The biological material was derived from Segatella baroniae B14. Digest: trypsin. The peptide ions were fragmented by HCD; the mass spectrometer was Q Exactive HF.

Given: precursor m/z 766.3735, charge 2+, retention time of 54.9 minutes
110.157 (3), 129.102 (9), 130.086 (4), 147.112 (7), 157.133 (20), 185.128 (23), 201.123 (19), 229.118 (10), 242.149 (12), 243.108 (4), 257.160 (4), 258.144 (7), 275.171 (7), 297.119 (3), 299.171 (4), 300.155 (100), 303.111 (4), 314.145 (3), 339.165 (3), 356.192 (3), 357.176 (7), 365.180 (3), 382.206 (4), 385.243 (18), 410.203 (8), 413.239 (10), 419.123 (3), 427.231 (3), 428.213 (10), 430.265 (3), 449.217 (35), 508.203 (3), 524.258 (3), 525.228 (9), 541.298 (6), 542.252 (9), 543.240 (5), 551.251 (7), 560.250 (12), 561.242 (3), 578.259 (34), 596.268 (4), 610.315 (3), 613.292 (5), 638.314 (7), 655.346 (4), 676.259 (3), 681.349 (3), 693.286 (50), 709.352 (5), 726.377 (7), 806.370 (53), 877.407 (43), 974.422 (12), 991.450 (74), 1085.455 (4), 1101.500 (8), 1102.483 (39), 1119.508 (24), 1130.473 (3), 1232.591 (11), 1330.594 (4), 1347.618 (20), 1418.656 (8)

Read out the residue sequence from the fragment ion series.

From precursor m/z 766.3735 and charge 2+, the neutral mass comes to 1530.732 Da.

y ladder, read from the C-terminal end, beginning with water plus a proton (19.018):
y1 147.112: +128.094 = K
y2 275.171: +128.059 = Q
y ion 449.217: +174.046 = a gap consistent with S + S
y ion 578.259: +129.042 = E
y ion 693.286: +115.027 = D
y ion 806.370: +113.084 = L/I
y ion 877.407: +71.037 = A
y ion 991.450: +114.043 = N
y ion 1119.508: +128.058 = Q
y ion 1232.591: +113.083 = L/I
y ion 1347.618: +115.027 = D
y ion 1418.656: +71.038 = A
Between the last y ion and the whole peptide (MH+): 113.08 = L/I

In the b series, reading runs from the N-terminus and begins at a proton (1.007):
b2 185.128: +184.121 = a gap that could be A + L/I
b3 300.155: +115.027 = D
b4 413.239: +113.084 = L/I
b5 541.298: +128.059 = Q
b6 655.346: +114.048 = N
b7 726.377: +71.031 = A

Result: LADLQNALDE[gap 174.046]QK, incomplete where a mass is shown. Read L as L or I.

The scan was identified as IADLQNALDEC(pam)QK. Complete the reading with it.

174.046 = C(pam) (calculated 174.046)
Peptide mass: 1530.735 Da (calculated).

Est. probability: 0.90
Fragment ions:
y1 147.112
y2 275.171
y3 449.217
y4 578.259
y5 693.286
y6 806.370
y7 877.407
y8 991.450
y9 1119.508
y10 1232.591
y11 1347.618
y12 1418.656
b2 185.128
b3 300.155
b4 413.239
b5 541.298
b6 655.346
b7 726.377
y1-H2O 129.102
y1-NH3 130.086
y2-H2O 257.160
y2-NH3 258.144
y4-H2O 560.250
y5-NH3 676.259
y8-NH3 974.422
y9-H2O 1101.500
y9-NH3 1102.483
y9-H2O^2+ 551.251
y11-NH3 1330.594
b6-NH3 638.314
b7-NH3 709.352
a2 157.133
a4 385.243
internal DL-CO 201.123
internal DL 229.118
internal LQ 242.149
internal QN 243.108
internal NAL 299.171
internal C(pam)Q 303.111
internal QNA 314.145
internal LQN 356.192
internal DLQ 357.176
internal DEC(pam) 419.123
internal LQNA 427.231
internal ADLQ 428.213